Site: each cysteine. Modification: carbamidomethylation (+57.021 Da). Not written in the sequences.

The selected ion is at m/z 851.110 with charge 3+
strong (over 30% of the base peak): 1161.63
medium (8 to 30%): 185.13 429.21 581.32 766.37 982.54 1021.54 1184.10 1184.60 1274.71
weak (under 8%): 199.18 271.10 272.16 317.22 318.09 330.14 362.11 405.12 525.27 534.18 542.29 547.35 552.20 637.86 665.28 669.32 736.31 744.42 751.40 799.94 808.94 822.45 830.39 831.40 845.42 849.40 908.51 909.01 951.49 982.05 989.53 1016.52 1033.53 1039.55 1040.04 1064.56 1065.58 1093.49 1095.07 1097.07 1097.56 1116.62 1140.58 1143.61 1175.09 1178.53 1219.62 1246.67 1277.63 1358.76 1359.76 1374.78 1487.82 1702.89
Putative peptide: LASSDDFISQNVIPLEAYRN[Deamidated]GLK
ID confidence: confident, 99%
Calculated mass: 2550.2966 Da
Share of listed intensity explained: 75%
Bond coverage: 17 of 22
Ions assigned: y3 +GLK at 317.22 | y6 +YRN[Deamidated] at 751.40 | y7 +A at 822.45 | y8 +E at 951.49 | y9 +L at 1064.56 | y10 +P at 1161.63 | y10²⁺ at 581.32 | y11 +I at 1274.71 | y11²⁺ at 637.86 | y13 +NV at 1487.82 | y13²⁺ at 744.42 | y15 +SQ at 1702.89 | y16²⁺ +I at 908.51 | y17²⁺ +F at 982.05 | y18²⁺ +D at 1039.55 | y19²⁺ +D at 1097.07 | y20²⁺ +S at 1140.58 | y21²⁺ +S at 1184.10 | y22²⁺ +A at 1219.62 | b2 +LA at 185.13 | b3 +S at 272.16 | b7 at 736.31 | b8 +I at 849.40 | b11 +SQN at 1178.53 | y10-H2O at 1143.61 | y14-NH3²⁺ at 799.94 | y21-H2O²⁺ at 1175.09 | b8-H2O at 831.40 | precursor-NH3³⁺ at 845.42 | internal-SDD at 318.09 | internal-SQN at 330.14 | internal-SSDD at 405.12 | internal-SQNV at 429.21 | y16²⁺ iso1 at 909.01 | y17²⁺ iso1 at 982.54 | y19²⁺ iso1 at 1097.56 | y21²⁺ iso1 at 1184.60
Looks chimeric with: NSCFPTSM[Oxidation]HILEGDQGVISSLLK [z=3] - b3 at 362.11 | y5 at 547.35 | y11 at 1116.62 | y13 at 1358.76

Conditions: Taxon: Homo sapiens. The sample: strain: U2OS; treatment: untreated; time: 0 h; extract: His10-SUMO-2 conjugate purification (denaturing). The proteins had been digested by trypsin. The method of fragmentation was HCD.